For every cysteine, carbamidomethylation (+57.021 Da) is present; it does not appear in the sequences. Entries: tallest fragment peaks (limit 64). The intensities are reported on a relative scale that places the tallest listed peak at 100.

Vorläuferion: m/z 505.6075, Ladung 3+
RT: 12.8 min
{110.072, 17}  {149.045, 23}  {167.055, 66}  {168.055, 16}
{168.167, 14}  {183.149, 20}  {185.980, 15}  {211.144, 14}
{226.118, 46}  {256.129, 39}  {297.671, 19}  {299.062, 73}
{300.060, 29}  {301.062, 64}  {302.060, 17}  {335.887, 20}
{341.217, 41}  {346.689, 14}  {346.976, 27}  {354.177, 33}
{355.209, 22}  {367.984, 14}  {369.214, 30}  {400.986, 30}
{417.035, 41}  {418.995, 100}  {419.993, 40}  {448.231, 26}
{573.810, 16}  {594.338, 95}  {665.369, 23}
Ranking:
#1 TGPLPQQQAPAAHAK: 90%
Precursor mass error: +0.4 ppm
Intensity explained: 35%
Cleavages seen: 5 of 14
From protein: Uncharacterized protein (ASPBRDRAFT_256920, A0A1L9V2R8)
Location: 458-472
Species: Aspergillus brasiliensis
Order not fixed by the main ion series: T1-P3, P5-Q8, P10-A12, H13-K15
Labelled peaks: y3+ 355.209, y6+ 594.338, y6++ 297.671, y7+ 665.369, y11++ 573.810, b3+ 256.129, b4+ 369.214, a4+ 341.217, internal PQQ 354.177, internal PAAHA 448.231, imm H 110.072

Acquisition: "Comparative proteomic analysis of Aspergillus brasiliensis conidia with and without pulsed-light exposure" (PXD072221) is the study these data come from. The origin of the sample is Aspergillus brasiliensis CBS 101740. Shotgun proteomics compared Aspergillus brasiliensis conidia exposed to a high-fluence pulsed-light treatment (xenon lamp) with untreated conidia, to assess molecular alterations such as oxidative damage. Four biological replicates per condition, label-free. Sample details: strain: CBS 101740; material: conidia; treatment: pulsed light; dose: 1.24 J/cm2. The digesting enzyme was trypsin. The instrument used was Q Exactive HF.